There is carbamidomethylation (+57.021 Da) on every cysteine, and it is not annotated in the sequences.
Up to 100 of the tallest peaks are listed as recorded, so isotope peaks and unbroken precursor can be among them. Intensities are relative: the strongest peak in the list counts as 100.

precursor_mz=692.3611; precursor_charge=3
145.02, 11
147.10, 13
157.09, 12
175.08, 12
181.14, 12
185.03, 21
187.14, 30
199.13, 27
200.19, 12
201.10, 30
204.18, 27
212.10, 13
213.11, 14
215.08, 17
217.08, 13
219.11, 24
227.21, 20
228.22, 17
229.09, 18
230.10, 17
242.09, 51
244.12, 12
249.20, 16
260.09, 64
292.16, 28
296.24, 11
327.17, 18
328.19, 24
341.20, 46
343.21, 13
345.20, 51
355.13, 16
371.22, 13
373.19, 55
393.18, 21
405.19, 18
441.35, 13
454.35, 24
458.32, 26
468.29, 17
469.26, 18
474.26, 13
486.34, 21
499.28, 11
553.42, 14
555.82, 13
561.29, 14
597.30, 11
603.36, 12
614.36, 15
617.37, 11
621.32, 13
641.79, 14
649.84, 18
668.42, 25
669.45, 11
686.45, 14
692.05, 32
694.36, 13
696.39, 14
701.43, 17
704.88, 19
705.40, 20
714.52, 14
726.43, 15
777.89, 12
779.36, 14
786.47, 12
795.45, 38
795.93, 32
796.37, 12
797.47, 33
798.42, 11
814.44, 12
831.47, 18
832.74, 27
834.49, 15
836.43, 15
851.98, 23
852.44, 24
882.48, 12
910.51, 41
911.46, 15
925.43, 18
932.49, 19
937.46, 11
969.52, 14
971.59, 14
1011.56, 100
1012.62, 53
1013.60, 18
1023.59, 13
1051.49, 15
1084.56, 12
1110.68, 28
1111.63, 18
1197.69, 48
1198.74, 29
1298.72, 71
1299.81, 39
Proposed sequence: GSDILYQTSVTLEDVLHGK
Posterior probability: 99%
Modified residues: none | Explained intensity: 50% | Bond coverage: 16 of 18 | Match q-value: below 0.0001 | Taxon: Nitrosopumilus maritimus | Measured neutral mass: 2074.061 Da | Stretches of unproven order: G1-S2, Y6-Q7
Labelled peaks: b2 = 145.02, y1 = 147.10, y2-NH3 or b4++ = 187.14, y2 = 204.18, b3-H2O = 242.09, b3 = 260.09, y3 = 341.20, a4 = 345.20, b4 = 373.19, y4 = 454.35, a5 = 458.32, b5-H2O = 468.29, b5 = 486.34, y5 = 553.42, y10++ = 555.82, a6 = 621.32, y12++ = 649.84, y6 = 668.42, y6 M+1 = 669.45, precursor-H2O+++ = 686.45, y14++ = 795.45, y7 = 797.47, y7 M+1 = 798.42, y15++ = 852.44, y8 = 910.51, y8 M+1 = 911.46, y9 = 1011.56, y9 M+1 = 1012.62, y10 = 1110.68, y10 M+1 = 1111.63, y11 = 1197.69, y11 M+1 = 1198.74, y12 = 1298.72, y12 M+1 = 1299.81

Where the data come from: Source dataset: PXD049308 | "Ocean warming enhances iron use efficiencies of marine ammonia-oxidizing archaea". The specimen is from Nitrosopumilus maritimus SCM1. Sample conditions: strain: SCM1; material: whole cells; medium: trace metal clean medium with 1 mM ammonia. The protease here was trypsin. Measurements were performed with Orbitrap Fusion as the instrument. Fragment tolerance: 0.5 m/z.